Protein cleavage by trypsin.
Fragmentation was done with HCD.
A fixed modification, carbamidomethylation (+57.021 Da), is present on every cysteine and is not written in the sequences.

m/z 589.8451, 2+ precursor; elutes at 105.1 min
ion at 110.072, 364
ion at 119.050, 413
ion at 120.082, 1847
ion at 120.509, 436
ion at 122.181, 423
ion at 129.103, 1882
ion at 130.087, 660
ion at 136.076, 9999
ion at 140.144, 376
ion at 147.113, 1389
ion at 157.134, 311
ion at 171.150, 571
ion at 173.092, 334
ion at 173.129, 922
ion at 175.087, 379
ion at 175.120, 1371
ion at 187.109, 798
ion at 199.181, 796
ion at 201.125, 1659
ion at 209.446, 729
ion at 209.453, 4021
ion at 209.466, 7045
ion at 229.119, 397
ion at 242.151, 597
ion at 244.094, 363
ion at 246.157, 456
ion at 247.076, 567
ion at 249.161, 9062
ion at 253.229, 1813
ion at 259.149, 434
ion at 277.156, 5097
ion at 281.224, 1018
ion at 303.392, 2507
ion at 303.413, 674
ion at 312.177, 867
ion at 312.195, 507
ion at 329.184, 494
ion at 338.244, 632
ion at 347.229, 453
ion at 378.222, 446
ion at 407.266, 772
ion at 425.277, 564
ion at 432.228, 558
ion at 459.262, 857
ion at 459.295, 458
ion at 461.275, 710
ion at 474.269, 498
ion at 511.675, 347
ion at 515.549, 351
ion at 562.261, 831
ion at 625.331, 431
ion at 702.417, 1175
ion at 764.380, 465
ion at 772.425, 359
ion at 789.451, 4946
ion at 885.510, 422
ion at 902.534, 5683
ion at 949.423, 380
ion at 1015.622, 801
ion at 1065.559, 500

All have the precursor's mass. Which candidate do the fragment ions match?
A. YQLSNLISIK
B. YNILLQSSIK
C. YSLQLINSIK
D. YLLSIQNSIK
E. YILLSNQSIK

Choice D (YLLSIQNSIK). Matched fragment ions of the b and y series: 3 for A, 3 for B, 4 for C, 8 for D and 6 for E.

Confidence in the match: confident
Matched peaks: [(147.113, "y1"), (347.229, "y3"), (461.275, "y4"), (702.417, "y6"), (789.451, "y7"), (902.534, "y8"), (1015.622, "y9"), (277.156, "b2"), (129.103, "y1-H2O"), (130.087, "y1-NH3"), (772.425, "y7-NH3"), (885.510, "y8-NH3"), (459.262, "b4-H2O"), (249.161, "a2"), (173.129, "LS-CO internal"), (201.125, "LS internal"), (242.151, "IQ internal"), (329.184, "SIQ internal"), (136.076, "imm. Y")]